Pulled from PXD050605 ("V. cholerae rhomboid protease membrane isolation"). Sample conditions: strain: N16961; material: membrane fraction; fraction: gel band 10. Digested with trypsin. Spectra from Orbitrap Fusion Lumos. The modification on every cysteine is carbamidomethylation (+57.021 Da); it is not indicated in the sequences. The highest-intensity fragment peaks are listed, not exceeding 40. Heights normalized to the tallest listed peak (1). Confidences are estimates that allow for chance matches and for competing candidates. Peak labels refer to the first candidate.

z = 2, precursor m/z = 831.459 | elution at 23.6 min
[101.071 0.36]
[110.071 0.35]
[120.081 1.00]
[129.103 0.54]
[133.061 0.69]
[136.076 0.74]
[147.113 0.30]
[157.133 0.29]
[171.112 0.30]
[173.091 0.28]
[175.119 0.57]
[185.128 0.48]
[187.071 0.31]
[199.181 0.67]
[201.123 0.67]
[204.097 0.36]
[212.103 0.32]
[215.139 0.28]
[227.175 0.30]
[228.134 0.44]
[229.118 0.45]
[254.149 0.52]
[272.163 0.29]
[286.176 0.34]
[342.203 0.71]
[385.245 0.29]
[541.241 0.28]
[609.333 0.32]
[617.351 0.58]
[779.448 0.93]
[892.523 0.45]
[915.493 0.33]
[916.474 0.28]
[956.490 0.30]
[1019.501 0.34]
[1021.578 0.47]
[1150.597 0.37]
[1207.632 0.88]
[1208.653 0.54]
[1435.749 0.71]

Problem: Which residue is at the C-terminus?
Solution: Arginine [R].

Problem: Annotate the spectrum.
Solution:
y1	175.119
y5	609.333
y7	779.448
y8	892.523
y9	1021.578
y10	1150.597
y11	1207.632
y13	1435.749
b2	227.175
b3	342.203
a2	199.181
int. ATV-18	254.149
int. ATV	272.163
int. LAT	286.176
int. LATV	385.245
immonium Y	136.076

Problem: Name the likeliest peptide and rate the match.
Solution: LIDLGEEIGLATVYR
Reliability: 99%

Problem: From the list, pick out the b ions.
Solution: b2 and b3.

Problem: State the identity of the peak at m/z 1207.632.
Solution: m/z 1207.632 is assigned as y11, that is, the last 11 residues (GEEIGLATVYR), charge 1+.